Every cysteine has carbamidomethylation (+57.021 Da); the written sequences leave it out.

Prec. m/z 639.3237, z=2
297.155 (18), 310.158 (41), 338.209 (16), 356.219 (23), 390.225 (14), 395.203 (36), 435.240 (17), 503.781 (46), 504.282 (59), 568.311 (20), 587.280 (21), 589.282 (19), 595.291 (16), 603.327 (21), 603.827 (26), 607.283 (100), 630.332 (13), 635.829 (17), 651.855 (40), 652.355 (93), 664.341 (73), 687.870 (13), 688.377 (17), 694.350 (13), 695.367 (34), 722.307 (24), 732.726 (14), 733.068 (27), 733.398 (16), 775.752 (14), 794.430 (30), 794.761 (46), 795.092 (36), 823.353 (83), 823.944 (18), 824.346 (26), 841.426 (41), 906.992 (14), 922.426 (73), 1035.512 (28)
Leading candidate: ELIVTDPDGYR
Reliability: 99%
Alternatives: none
Modifications: none | Error: +2.3 ppm | Explained intensity: 31% | Cleavages seen: 6 of 10 | Source protein: Glyoxalase (BHS09_30630, A0A4Y6APG3) | Species: Myxococcus xanthus | Measured neutral mass: 1276.633 Da
Fragment ions:
297.155 18 ?
310.158 41 ?
338.209 16 b3-H2O
356.219 23 b3
390.225 14 ?
395.203 36 y3
435.240 17 ?
503.781 46 ?
504.282 59 ?
568.311 20 ?
587.280 21 ?
589.282 19 y5-H2O
595.291 16 ?
603.327 21 ?
603.827 26 ?
607.283 100 y5
630.332 13 ?
635.829 17 ?
651.855 40 ?
652.355 93 ?
664.341 73 ?
687.870 13 ?
688.377 17 ?
694.350 13 ?
695.367 34 ?
722.307 24 y6
732.726 14 ?
733.068 27 ?
733.398 16 ?
775.752 14 ?
794.430 30 ?
794.761 46 ?
795.092 36 ?
823.353 83 y7
823.944 18 ?
824.346 26 ?
841.426 41 ?
906.992 14 ?
922.426 73 y8
1035.512 28 y9

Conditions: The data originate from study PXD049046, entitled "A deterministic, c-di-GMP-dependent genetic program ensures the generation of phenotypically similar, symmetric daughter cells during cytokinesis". Source species: Myxococcus xanthus. Sample details: material: cells; treatment: biotin 100 µM and cephalexin 35 µg/ml; time: 4 h; medium: 1% CTT liquid medium; extract: streptavidin enrichment of biotinylated proteins, on-bead tryptic digest. The sample was digested using trypsin. Peptides were fragmented with HCD and the spectra were recorded on Orbitrap Exploris 480.